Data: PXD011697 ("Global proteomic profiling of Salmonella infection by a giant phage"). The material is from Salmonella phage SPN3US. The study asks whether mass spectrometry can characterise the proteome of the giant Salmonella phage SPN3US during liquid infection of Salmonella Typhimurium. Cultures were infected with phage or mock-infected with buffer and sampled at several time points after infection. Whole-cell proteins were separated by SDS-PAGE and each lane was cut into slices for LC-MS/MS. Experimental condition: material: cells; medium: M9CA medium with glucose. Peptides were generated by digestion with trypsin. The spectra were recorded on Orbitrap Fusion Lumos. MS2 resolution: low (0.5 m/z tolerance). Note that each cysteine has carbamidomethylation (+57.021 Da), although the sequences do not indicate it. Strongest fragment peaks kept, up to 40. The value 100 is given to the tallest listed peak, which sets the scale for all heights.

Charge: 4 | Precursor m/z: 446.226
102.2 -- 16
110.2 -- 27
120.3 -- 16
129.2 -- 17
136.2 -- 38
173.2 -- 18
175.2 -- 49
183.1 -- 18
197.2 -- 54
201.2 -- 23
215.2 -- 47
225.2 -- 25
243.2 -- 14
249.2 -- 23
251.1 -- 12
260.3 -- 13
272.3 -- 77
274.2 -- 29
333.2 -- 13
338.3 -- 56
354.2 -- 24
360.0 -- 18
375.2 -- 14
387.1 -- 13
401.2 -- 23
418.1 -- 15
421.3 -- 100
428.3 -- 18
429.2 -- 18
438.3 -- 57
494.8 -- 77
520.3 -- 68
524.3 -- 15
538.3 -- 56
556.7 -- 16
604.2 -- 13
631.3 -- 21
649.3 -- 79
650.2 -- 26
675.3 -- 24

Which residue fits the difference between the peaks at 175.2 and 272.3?
The separation is 97.1, consistent with proline (P) at residue mass 97.1.

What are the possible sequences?
IYDSDSILSLHHEPR, 99%

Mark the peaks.
110.2 = immonium H; 136.2 = immonium Y; 175.2 = y(1)+; 201.2 = y(3)++; 249.2 = a(2)+; 272.3 = y(2)+; 338.3 = y(5)++; 401.2 = y(3)+; 438.3 = y(7)++; 494.8 = y(8)++; 538.3 = y(4)+; 675.3 = y(5)+

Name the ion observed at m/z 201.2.
For m/z 201.2, the assignment is y(3)++: the last 3 residues (EPR), charge 2+.

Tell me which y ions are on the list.
y1, y2, y3, y4, y5, y7 and y8.